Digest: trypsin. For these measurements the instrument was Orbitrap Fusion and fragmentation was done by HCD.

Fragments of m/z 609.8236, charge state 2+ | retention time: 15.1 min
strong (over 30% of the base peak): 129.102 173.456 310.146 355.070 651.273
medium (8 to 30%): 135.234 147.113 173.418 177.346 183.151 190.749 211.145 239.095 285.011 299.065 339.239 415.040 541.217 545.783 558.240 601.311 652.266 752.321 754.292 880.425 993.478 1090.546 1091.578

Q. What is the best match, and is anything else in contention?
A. KPIKTPEDM(diox)K
Match confidence: probable

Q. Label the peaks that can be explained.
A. 129.102 (y1-H2O), 310.146 (y2), 651.273 (y5), 1090.546 (y9), 545.783 (y9++), 880.425 (y7), 339.239 (b3), 601.311 (p-NH3++), 752.321 (y6), 993.478 (y8), 147.113 (y1)

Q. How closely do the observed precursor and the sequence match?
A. Compared with the calculated m/z (609.8236), the error amounts to +0.1 ppm.

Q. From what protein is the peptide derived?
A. Bacterial extracellular solute-binding protein, family 7 (HMPREF0397_0438, D5RB53), residues 168 to 177.

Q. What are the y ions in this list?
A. y1, y2, y5, y6, y7, y8 and y9.

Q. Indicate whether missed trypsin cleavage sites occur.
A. The missed-cleavage count is 1, with no cut after K4.